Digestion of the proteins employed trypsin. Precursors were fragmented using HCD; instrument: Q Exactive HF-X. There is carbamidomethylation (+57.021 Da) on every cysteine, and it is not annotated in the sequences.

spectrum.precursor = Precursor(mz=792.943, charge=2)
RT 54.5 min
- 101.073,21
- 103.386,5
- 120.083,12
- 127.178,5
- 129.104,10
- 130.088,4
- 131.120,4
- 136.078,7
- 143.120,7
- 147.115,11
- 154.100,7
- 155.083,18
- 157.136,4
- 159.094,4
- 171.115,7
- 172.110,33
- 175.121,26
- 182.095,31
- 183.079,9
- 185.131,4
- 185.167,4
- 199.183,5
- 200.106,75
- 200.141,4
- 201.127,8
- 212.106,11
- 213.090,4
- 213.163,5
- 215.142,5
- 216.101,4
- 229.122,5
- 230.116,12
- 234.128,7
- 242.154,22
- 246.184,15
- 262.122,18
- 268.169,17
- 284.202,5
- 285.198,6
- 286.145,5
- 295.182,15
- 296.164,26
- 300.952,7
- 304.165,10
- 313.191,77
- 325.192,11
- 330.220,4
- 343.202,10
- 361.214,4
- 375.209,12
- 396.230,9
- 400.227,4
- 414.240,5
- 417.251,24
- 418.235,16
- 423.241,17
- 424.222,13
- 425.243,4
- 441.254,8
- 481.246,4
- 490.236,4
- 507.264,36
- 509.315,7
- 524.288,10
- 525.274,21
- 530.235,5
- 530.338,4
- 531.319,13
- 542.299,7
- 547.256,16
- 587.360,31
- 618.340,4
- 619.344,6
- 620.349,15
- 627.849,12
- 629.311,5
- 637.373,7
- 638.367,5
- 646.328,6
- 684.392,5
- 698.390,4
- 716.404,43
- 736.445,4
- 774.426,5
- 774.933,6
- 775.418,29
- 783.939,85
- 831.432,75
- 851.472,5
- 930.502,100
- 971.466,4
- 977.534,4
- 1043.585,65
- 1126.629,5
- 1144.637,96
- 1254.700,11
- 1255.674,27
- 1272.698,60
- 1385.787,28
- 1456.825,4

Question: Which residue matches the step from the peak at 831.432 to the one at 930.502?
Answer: Gap: 99.070 | Match: valine (V) | Residue mass: 99.068

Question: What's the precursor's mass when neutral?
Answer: 1583.871 Da, from (m/z − 1.00728) × 2.

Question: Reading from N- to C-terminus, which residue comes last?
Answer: Arginine [R].

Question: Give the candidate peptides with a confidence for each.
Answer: QAIQTLVDEGILER
Posterior probability: 0.98

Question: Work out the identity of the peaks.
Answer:
  175.121 y1
  304.165 y2
  417.251 y3
  530.338 y4
  587.360 y5
  716.404 y6
  831.432 y7
  930.502 y8
  1043.585 y9
  1144.637 y10
  1272.698 y11
  1385.787 y12
  1456.825 y13
  200.106 b2
  313.191 b3
  441.254 b4
  542.299 b5
  400.227 y3-NH3
  698.390 y6-H2O
  1126.629 y10-H2O
  1255.674 y11-NH3
  627.849 y11-H2O^2+
  684.392 y12-H2O^2+
  182.095 b2-H2O
  183.079 b2-NH3
  295.182 b3-H2O
  296.164 b3-NH3
  423.241 b4-H2O
  424.222 b4-NH3
  524.288 b5-H2O
  525.274 b5-NH3
  637.373 b6-H2O
  736.445 b7-H2O
  851.472 b8-H2O
  101.073 a1
  172.110 a2
  285.198 a3
  783.939 p-H2O^2+
  143.120 internal-GI-CO
  157.136 internal-AI-CO
  171.115 internal-GI
  185.131 internal-AI
  185.167 internal-LV-CO
  212.106 internal-QT-H2O
  213.163 internal-LV
  215.142 internal-TL
  230.116 internal-QT
  242.154 internal-IQ
  284.202 internal-GIL
  325.192 internal-IQT-H2O
  343.202 internal-IQT
  414.240 internal-AIQT

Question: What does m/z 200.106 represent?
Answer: Ion b2 is the peak at m/z 200.106: the first 2 residues (QA), charge 1+.

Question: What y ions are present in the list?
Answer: y1, y2, y3, y4, y5, y6, y7, y8, y9, y10, y11, y12 and y13.

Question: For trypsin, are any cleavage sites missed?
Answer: Zero.

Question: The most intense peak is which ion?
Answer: m/z 930.502, ion y8, the last 8 residues (VDEGILER), charge 1+.